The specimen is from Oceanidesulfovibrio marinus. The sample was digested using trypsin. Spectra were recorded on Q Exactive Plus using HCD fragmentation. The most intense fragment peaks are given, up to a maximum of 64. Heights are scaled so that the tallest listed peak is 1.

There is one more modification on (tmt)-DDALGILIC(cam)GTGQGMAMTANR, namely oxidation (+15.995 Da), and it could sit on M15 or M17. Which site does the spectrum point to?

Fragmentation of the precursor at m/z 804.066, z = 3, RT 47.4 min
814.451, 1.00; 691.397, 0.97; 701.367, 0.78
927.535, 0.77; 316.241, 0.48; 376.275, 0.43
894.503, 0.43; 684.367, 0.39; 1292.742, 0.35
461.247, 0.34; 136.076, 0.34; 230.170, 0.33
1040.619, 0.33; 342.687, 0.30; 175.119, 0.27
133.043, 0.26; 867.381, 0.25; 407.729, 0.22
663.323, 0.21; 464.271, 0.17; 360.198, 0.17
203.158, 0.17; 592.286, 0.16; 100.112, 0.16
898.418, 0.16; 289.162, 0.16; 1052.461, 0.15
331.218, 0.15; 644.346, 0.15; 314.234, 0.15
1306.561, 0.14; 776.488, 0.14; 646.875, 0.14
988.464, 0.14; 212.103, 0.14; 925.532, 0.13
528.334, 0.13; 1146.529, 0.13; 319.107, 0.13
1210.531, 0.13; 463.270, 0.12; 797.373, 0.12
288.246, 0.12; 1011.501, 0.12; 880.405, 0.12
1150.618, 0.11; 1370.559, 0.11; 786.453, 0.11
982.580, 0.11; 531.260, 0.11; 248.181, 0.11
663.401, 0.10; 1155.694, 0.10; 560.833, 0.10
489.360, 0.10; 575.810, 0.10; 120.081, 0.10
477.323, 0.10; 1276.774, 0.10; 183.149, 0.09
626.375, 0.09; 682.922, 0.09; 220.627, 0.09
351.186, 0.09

M15 carries the modification: (tmt)-DDALGILIC(cam)GTGQGM(ox)AMTANR. y5 at 592.286 and y6 at 663.323 can be explained by M15 but not by M17.

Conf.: 99%
Assignments: y1 = 175.119, y2 = 289.162, y3 = 360.198, y4 = 461.247, y5 = 592.286, y6 = 663.323, y8 = 867.381, y10 = 1052.461, y12 = 1210.531, y13 = 1370.559, b3 = 531.260, b4 = 644.346, b5 = 701.367, b6 = 814.451, b7 = 927.535, b8 = 1040.619, y10-CH4SO = 988.464, y12-CH4SO = 1146.529, y13-CH4SO = 1306.561, a6 = 786.453, int. C(cam)GT = 319.107, Imm-C(cam) = 133.043, tag ion = 230.170
Likely interfering peptide: (tmt)-EMSGYTIYDNTSNNTEC(cam)LPLPPDSLR, 4+, precursor 804.88. Ions: y6 = 684.367, b5 = 797.373, y8 = 894.503, b6 = 898.418, b7 = 1011.501